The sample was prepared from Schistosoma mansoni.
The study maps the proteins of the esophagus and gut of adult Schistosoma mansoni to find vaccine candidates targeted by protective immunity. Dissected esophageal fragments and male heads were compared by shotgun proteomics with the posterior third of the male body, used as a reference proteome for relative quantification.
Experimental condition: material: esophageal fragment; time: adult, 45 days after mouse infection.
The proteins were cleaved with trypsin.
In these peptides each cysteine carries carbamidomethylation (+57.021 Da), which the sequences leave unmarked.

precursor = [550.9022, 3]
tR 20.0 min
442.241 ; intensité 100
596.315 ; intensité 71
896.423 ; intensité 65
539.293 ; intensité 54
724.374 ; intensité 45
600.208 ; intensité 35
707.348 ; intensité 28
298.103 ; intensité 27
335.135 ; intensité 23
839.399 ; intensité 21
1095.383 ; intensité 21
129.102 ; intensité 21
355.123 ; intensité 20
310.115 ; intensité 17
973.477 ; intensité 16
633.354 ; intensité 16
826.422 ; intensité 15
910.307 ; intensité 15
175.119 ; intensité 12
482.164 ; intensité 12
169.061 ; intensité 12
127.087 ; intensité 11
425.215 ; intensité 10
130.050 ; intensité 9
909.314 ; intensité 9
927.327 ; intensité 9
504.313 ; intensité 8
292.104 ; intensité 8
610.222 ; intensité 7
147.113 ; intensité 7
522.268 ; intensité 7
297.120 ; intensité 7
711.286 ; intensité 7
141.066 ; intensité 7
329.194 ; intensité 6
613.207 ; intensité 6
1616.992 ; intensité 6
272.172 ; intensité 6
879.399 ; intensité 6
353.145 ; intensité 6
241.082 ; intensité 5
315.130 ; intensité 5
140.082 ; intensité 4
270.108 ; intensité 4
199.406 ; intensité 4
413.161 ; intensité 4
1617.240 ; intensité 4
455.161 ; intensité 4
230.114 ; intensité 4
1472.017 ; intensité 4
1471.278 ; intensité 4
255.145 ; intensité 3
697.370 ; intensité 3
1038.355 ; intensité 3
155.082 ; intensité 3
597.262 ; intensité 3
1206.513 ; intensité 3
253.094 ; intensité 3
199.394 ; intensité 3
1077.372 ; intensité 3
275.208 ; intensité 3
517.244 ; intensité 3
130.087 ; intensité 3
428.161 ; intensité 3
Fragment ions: 442.241 [y(4)]; 596.315 [y(6)]; 896.423 [y(9)]; 539.293 [y(5)]; 724.374 [y(7)]; 600.208 [b(6)-H2O]; 707.348 [y(7)-NH3]; 298.103 [b(3)-NH3]; 839.399 [y(8)]; 1095.383 [b(11)-NH3]; 310.115 [internal GDH]; 910.307 [b(9)-NH3]; 175.119 [y(1)]; 169.061 [b(2)-NH3]; 127.087 [internal GP-CO]; 425.215 [y(4)-NH3]; 909.314 [b(9)-H2O]; 927.327 [b(9)]; 522.268 [y(5)-NH3]; 297.120 [b(3)-H2O]; 329.194 [y(3)]; 272.172 [y(2)]; 879.399 [y(9)-NH3]; 315.130 [b(3)]; 455.161 [b(9)-H2O(2+)]; 255.145 [y(2)-NH3]; 1038.355 [b(10)-NH3]; 155.082 [internal GP]; 253.094 [internal DH]; 517.244 [y(10)(2+)]; 428.161 [b(4)-H2O]
Rank 1: QGEMGDHGDQGPP(ox)GPR
Probability correct: 90%
Precursor error: -0.3 ppm; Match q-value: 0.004; Observed mass: 1649.685 Da